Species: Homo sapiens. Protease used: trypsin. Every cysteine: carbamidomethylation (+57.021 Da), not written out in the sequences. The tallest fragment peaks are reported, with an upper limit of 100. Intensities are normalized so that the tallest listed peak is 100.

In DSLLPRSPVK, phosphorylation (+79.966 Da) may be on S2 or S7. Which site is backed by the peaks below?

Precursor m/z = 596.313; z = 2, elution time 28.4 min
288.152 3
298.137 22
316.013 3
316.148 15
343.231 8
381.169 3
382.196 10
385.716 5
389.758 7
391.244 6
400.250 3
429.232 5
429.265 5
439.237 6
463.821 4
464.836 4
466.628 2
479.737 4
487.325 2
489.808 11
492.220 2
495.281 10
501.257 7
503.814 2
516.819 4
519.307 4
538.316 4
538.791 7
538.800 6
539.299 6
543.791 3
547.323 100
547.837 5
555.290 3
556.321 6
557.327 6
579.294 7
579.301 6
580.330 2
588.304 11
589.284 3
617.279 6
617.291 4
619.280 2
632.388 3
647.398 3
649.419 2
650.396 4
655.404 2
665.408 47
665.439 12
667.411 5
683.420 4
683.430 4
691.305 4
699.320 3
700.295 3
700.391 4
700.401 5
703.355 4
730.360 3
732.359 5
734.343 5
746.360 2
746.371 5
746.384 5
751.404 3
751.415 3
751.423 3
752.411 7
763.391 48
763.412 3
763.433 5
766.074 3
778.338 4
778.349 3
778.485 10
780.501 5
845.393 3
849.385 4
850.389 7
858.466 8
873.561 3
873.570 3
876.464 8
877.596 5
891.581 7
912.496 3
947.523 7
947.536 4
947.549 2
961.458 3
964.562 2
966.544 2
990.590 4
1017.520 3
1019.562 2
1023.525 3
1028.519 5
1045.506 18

The modification is assigned to S7: DSLLPRS(+79.97)PVK. b3 at 316.148, y6^2 at 382.196 and y6 at 763.391: consistent with S7, not with S2.

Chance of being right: 0.99
Annotated peaks: 343.231 = y3, 763.391 = y6, 382.196 = y6^2, 876.464 = y7, 495.281 = y8^2, 538.800 = y9^2, 316.148 = b3, 429.232 = b4, 849.385 = b7, 1045.506 = b9, 492.220 = y4-18, 665.408 = y6-98, 746.360 = y6-17, 778.485 = y7-98, 858.466 = y7-18, 389.758 = y7-98^2, 891.581 = y8-98, 489.808 = y9-98^2, 298.137 = b3-18, 751.415 = b7-98, 947.536 = b9-98, 288.152 = a3, 547.323 = parent-98^2, 617.279 = internal-PRS(+79.97)PV, 539.299 = y9^2+i